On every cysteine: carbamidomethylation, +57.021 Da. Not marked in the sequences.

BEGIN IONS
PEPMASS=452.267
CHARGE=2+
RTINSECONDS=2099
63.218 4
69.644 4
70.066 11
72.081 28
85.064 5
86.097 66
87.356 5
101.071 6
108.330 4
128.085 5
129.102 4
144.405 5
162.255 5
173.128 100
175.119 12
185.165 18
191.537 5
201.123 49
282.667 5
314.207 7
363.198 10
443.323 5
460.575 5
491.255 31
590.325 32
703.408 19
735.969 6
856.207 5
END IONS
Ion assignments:
173.13  a2
86.10  immonium L/I
201.12  b2
590.33  y5
491.26  y4
72.08  immonium V
703.41  y6
175.12  y1
363.20  y3
314.21  b3
101.07  immonium Q
Interpretation: SLLVQTSR
Estimated confidence: confident
Runners-up: nothing close
Elemental formula: C38H70N12O13
Share of listed intensity explained: 78%
Bonds covered: 5 of 7
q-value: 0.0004
Protein match: Large ribosomal subunit protein uL3 (RPL3, A0A671X145)
Protein's organism: Sparus aurata
Stretches of unproven order: S1-L2, T6-S7

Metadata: The biological source of the sample is Sparus aurata. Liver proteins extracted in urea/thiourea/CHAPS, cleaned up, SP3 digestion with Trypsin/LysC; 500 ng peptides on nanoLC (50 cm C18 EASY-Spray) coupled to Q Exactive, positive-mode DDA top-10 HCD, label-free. The proteins underwent trypsin digestion. The instrument used was Q Exactive.